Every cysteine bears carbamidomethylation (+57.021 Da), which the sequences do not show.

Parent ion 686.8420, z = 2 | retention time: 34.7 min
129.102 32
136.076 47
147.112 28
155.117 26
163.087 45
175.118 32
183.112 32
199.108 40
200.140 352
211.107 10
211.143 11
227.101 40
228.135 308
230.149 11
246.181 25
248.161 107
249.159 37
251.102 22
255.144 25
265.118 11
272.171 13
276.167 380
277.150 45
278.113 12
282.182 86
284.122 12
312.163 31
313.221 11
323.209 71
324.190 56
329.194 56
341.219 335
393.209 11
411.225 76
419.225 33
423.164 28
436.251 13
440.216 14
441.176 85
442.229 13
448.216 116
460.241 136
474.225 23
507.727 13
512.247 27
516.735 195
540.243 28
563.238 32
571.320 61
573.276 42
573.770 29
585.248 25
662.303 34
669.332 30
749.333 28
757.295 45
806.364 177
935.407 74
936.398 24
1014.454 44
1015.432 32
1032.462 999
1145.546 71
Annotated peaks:
175.118 → y1
276.167 → y2
448.216 → y4
563.238 → y5
806.364 → y8
935.407 → y9
1032.462 → y10
516.735 → y10++
1145.546 → y11
573.276 → y11++
228.135 → b2
341.219 → b3
1014.454 → y10-H2O
1015.432 → y10-NH3
507.727 → y10-H2O++
211.107 → b2-NH3
323.209 → b3-H2O
324.190 → b3-NH3
200.140 → a2
313.221 → a3
199.108 → PE-CO internal
211.143 → LP internal
227.101 → PE internal
284.122 → PEG internal
Best candidate: NLLPEGSVDGDTR
Certainty: near certain
Share of listed intensity explained: 70% | From protein: Plasminogen activator inhibitor 2 (SERPINB2, P05120) | Organism: Homo sapiens | Precursor neutral mass: 1371.669 Da

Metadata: The sample was sourced from Homo sapiens. Peptide fragmentation: HCD.